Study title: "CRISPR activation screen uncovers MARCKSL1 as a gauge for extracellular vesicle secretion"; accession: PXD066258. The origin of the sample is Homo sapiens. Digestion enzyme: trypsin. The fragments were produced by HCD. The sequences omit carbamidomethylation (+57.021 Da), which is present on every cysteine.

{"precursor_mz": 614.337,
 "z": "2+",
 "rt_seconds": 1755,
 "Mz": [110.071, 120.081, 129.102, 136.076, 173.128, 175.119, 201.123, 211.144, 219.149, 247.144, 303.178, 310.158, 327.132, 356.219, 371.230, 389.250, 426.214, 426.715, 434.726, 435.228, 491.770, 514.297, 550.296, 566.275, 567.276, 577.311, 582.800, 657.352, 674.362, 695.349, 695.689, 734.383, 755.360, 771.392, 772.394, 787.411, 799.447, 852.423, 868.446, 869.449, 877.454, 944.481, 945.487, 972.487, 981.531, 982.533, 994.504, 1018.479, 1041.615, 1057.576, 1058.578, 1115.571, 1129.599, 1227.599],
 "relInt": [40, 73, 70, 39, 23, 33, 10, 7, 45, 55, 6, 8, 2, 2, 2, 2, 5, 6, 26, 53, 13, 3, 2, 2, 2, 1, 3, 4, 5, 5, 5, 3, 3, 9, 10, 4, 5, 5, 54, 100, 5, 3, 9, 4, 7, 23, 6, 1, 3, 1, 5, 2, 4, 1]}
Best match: VFLPNK(bio)QR
Conf.: fairly high
Other contenders: none in contention
Elemental formula: C56H90N16O13S | Share of listed intensity explained: 39% | Cleavages seen: 6 of 7 | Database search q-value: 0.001
Labelled peaks:
imm F	120.081
y1	175.119
a2	219.149
b2	247.144
y2	303.178
y5-NH3++	426.214
y5++	434.726
PNK(bio) internal	566.275
y3	657.352
y4	771.392
y5	868.446
y6	981.531